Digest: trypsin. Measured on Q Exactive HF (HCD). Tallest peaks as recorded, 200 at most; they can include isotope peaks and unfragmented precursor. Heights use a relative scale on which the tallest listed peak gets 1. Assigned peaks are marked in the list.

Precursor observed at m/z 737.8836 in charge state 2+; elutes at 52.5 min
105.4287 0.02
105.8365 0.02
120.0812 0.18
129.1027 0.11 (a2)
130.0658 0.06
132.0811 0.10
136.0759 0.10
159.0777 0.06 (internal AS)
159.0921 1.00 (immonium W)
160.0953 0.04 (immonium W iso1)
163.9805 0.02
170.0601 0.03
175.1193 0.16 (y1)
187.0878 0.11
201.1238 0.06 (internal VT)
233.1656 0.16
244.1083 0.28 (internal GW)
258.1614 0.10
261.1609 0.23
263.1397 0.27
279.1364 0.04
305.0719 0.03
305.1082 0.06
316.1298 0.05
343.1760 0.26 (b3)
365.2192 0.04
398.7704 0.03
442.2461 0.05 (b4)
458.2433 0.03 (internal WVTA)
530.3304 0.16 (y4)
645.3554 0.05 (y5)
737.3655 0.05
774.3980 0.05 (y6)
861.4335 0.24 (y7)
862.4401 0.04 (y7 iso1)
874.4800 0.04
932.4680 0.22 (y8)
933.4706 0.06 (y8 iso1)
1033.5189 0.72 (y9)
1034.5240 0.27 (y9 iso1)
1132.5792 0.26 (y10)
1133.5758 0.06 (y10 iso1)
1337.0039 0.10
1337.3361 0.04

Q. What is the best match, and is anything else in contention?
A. VGWVTASEDIIER, 0.99

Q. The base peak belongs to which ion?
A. It is immonium W at m/z 159.0921: the immonium ion of tryptophan.